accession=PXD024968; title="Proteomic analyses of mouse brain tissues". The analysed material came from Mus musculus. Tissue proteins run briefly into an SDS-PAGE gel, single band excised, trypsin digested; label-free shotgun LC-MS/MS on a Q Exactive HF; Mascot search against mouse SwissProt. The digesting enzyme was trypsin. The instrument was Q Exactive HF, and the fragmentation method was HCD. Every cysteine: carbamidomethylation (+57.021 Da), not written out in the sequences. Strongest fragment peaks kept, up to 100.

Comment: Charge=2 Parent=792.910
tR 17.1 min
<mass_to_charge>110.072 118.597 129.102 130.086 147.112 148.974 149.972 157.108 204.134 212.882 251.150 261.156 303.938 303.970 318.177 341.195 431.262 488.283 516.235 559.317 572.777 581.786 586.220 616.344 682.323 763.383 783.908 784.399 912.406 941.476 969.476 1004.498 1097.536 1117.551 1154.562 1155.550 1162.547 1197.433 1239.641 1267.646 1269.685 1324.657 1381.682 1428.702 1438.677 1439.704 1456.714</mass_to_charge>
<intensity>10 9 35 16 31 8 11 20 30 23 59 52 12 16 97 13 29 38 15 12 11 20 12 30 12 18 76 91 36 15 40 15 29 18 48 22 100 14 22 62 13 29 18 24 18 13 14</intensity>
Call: RPITGGSGGGEGAGLGGGK
Confidence in the match: 99%
Mods: none; Calculated monoisotopic mass: 1583.8016 Da; Share of listed intensity explained: 61%; From protein: Four and a half LIM domains protein 3 (Fhl3, Q9R059); Observed mass: 1583.805 Da
Ions assigned: [(129.102, "y1-H2O"), (130.086, "y1-NH3"), (147.112, "y1"), (204.134, "y2"), (261.156, "y3"), (318.177, "y4"), (431.262, "y5"), (488.283, "y6"), (559.317, "y7"), (616.344, "y8"), (783.908, "parent-H2O(2+)"), (784.399, "parent-NH3(2+)"), (941.476, "a11"), (969.476, "b11"), (1097.536, "b13"), (1154.562, "b14"), (1239.641, "a15"), (1267.646, "b15"), (1324.657, "b16"), (1381.682, "b17"), (1428.702, "y18")]